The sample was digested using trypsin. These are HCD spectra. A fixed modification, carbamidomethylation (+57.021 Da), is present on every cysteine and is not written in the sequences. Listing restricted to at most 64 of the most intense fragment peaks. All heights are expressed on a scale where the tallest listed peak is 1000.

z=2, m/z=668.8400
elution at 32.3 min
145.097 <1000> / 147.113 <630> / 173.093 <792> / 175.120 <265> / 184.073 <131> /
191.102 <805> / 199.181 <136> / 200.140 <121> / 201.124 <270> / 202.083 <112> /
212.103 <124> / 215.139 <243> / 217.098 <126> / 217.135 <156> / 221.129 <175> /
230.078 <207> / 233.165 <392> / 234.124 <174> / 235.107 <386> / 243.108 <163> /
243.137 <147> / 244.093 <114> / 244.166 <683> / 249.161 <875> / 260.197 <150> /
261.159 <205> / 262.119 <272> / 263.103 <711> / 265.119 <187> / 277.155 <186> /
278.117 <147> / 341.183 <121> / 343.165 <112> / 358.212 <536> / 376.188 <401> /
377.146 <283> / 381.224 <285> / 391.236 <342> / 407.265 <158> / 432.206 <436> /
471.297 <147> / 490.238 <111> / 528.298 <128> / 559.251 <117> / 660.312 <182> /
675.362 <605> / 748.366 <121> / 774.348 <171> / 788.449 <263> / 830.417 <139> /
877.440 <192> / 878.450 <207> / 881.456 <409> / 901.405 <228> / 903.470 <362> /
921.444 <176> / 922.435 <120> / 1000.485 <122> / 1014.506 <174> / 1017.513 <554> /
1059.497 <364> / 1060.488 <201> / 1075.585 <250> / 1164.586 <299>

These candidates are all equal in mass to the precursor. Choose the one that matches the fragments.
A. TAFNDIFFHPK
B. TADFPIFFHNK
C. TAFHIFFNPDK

Option A: TAFNDIFFHPK.

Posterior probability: 0.99
Matched peaks: 145.097 is a2 | 173.093 is b2 | 244.166 is y2 | 147.113 is y1 | 675.362 is y5 | 1017.513 is y8 | 432.206 is internal FFH | 376.188 is internal DIF | 903.470 is y7 | 1164.586 is y9 | 381.224 is y3 | 377.146 is internal FND | 788.449 is y6 | 528.298 is y4 | 1000.485 is y8-17